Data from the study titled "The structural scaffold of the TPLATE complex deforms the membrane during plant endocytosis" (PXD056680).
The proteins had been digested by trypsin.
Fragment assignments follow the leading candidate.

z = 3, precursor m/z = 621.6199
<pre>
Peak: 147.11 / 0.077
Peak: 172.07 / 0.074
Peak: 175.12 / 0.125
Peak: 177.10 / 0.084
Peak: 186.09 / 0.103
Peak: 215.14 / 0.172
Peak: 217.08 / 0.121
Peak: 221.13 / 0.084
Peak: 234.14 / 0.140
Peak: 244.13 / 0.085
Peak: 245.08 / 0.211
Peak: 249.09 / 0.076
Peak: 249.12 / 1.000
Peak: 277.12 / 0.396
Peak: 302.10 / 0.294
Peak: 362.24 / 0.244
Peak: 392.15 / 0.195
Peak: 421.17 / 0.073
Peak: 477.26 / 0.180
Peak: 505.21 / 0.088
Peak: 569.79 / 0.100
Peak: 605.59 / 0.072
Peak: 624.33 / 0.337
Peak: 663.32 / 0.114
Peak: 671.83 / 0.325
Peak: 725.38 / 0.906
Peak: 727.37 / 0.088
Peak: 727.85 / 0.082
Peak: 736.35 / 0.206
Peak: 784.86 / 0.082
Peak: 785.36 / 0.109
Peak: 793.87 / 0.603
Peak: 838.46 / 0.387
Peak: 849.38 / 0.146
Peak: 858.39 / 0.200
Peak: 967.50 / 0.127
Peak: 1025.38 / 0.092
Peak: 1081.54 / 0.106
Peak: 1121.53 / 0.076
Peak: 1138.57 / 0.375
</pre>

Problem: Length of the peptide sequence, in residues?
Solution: Number of residues: 16.

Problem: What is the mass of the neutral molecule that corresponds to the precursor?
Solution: 1861.838 Da; that is (m/z − 1.00728) times 3.

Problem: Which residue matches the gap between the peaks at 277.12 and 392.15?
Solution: Spacing 115.03 -> aspartate (D), residue mass 115.03.

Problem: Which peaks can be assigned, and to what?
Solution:
147.11,y1
234.14,y2
362.24,y3
477.26,y4
624.33,y5
725.38,y6
838.46,y7
967.50,y8
1081.54,y9
1138.57,y10
569.79,y10++
671.83,y12++
736.35,y13++
793.87,y14++
858.39,y15++
277.12,b2
392.15,b3
1025.38,b9
1121.53,y10-NH3
663.32,y12-NH3++
727.85,y13-NH3++
784.86,y14-H2O++
785.36,y14-NH3++
849.38,y15-H2O++
249.12,a2
172.07,int(GN)
215.14,int(IT)
217.08,int(ED-CO)
244.13,int(DK)
245.08,int(ED)
302.10,int(DEG)

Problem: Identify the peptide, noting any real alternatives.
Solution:
1. FEDEGFGNEITFDKSK: 99%

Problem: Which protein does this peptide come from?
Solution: Calcium-binding EF hand family protein (ATEH1, Q9LM78), residues 704 to 719; the same sequence is also encoded elsewhere (other genes: 4).

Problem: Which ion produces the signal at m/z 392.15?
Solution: At m/z 392.15 the ion is b3, which denotes the first 3 residues (FED), charge 1+.

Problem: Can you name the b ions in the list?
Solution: b2, b3 and b9.

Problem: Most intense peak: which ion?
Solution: The identity of the m/z 249.12 peak is a2: the first 2 residues (FE), charge 1+, minus CO.